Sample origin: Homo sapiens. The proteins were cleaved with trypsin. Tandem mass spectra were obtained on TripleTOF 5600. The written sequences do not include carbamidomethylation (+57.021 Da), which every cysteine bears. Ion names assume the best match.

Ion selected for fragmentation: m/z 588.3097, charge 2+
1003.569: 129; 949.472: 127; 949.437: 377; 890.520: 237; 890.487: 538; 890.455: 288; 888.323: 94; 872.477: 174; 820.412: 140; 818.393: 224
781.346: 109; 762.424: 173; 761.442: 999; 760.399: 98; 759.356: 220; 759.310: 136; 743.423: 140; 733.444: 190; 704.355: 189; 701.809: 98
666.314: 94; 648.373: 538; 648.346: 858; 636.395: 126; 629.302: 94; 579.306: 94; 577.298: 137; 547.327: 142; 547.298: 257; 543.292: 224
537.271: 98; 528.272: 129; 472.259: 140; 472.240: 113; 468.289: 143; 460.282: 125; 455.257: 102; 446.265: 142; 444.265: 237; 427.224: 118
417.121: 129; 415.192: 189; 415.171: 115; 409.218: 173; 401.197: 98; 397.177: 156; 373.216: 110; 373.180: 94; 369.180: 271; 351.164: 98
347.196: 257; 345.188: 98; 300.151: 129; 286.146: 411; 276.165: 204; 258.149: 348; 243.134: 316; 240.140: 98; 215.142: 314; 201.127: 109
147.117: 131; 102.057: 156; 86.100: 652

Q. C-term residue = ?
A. Lysine [K].

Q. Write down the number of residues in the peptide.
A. 11 residues long.

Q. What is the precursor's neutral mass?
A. The value is 1174.605 Da, the product of (m/z − 1.00728) and 2.

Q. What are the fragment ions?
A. 761.442 (y7) | 648.346 (y6) | 890.487 (y8) | 258.149 (a3) | 347.196 (y3) | 872.477 (y8-H2O) | 102.057 (Imm-E) | 397.177 (b4-H2O) | 446.265 (y4) | 743.423 (y7-H2O) | 1003.569 (y9) | 528.272 (b5) | 579.306 (precursor-H2O^2) | 629.302 (b6)

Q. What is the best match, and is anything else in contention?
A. {"GDLELTTVAEK": 0.99}

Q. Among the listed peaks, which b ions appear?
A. b5 and b6.

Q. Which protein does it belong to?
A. Isoform 2 of CAP-Gly domain-containing linker protein 2 (CLIP2, Q9UDT6-2), residues 457 to 467.

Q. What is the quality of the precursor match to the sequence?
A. Theoretical m/z = 588.3113, thus error = -2.8 ppm.